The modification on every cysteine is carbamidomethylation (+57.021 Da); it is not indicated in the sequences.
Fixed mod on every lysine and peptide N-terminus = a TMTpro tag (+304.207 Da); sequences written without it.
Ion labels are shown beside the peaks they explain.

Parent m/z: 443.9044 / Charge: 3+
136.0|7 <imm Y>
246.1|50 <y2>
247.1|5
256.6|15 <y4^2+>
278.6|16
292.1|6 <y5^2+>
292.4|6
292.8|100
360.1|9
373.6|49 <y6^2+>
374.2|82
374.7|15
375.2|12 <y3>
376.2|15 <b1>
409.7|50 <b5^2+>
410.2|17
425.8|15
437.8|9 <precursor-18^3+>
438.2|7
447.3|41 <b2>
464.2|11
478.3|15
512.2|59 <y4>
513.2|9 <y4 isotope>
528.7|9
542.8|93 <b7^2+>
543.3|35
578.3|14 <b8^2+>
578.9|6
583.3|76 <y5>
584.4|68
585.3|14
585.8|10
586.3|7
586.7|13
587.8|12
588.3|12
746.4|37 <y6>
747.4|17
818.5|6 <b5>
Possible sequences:
#1 AAHYAHEAR	99%
Calculated monoisotopic mass: 1328.6910 Da | Precursor mass error: +0.3 ppm | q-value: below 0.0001 | Source protein: Cys-tRNA(Pro) deacylase YbaK (KY5_4088c, A0A291QC71) | Taxon: Streptomyces formicae | Precursor neutral mass: 1328.691 Da | Order not fixed by the main ion series: none

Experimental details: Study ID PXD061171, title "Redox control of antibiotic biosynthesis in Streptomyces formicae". Organism of origin: Streptomyces formicae. Experimental condition: material: whole-cell biomass; medium: SFM agar; time: 5 days growth. The digesting enzyme was trypsin. Acquisition details: instrument Orbitrap Eclipse, fragmentation CID. Fragment m/z values are accurate only to about 0.5.